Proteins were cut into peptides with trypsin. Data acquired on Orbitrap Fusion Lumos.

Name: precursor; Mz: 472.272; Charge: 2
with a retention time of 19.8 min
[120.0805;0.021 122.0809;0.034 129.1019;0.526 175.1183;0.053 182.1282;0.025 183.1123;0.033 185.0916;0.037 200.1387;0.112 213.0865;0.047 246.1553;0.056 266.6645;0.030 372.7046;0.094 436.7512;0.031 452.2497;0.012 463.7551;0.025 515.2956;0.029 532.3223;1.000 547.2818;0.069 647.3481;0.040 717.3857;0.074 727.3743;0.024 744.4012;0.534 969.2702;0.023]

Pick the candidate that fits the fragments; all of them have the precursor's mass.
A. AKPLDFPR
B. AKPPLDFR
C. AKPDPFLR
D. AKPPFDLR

(C)

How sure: secure
Interpreted peaks:
120.08,imm(F)
175.12,y1
182.13,b2-H2O
183.11,b2-NH3
185.09,internal-PD-CO
200.14,b2
213.09,internal-PD
266.66,y4++
372.70,y6++
436.75,y7++
463.76,precursor-NH3++
515.30,y4-NH3
532.32,y4
647.35,y5
727.37,y6-NH3
744.40,y6